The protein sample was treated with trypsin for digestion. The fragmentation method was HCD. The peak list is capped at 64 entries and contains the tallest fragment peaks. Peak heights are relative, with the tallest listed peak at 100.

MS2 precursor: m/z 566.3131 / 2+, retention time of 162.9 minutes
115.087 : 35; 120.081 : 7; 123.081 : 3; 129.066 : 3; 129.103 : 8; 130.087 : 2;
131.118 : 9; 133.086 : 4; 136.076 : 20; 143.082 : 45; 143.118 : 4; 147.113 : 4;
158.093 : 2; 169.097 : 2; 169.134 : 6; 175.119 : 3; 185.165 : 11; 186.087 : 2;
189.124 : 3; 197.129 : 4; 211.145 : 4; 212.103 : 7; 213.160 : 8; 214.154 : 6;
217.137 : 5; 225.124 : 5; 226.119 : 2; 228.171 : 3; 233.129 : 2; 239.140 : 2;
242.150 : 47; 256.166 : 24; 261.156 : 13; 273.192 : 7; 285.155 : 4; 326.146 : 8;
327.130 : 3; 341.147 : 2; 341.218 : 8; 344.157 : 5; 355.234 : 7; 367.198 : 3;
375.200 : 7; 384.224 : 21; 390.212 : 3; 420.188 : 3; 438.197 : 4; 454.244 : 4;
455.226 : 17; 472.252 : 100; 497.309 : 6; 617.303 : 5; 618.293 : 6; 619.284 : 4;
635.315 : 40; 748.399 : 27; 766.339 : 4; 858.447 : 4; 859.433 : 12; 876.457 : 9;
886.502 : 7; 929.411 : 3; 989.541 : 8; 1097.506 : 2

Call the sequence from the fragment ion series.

For the precursor at m/z 566.3131 in charge state 2+, the neutral mass is 1130.612 Da.

y series, read from the C-terminus, starting from water plus a proton (19.018):
y1 147.113: +128.095 = K
y2 261.156: +114.043 = N
y3 375.200: +114.044 = N
y4 472.252: +97.052 = P
y5 635.315: +163.063 = Y
y6 748.399: +113.084 = L/I
y7 876.457: +128.058 = Q
y8 989.541: +113.084 = L/I
From the last y ion up to MH+: 142.08 = tentatively A + A

b ions read from the N-terminal end; the starting point is a proton (1.007):
b(n) 143.082: +142.075 = tentatively A + A
b(n) 256.166: +113.084 = L/I
b(n) 384.224: +128.058 = Q
b(n) 497.309: +113.085 = L/I

These singly charged ions give only part of the sequence: [gap 142.075]LQLYPNNK. Each L may be isoleucine.

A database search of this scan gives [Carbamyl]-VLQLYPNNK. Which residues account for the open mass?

Gap 142.075 -> [Carbamyl]-V (142.074)
Its calculated mass is 1130.608 Da, and the precursor gives 1130.612.

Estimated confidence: 99%
Fragment annotation: y4 472.252, internal LQ 242.150, b1 143.082, y5 635.315, a1 115.087, y6 748.399, b2 256.166, b3 384.224, immonium Y 136.076, y4-NH3 455.226, y2 261.156, y7-NH3 859.433, y7 876.457, internal PNN 326.146, y1-H2O 129.103, y8 989.541, internal PN 212.103, y3 375.200, internal LQL 355.234, internal LQ-CO 214.154, b4 497.309, y5-NH3 618.293, y4-H2O 454.244, y1 147.113, b3-NH3 367.198, a2 228.171, y1-NH3 130.087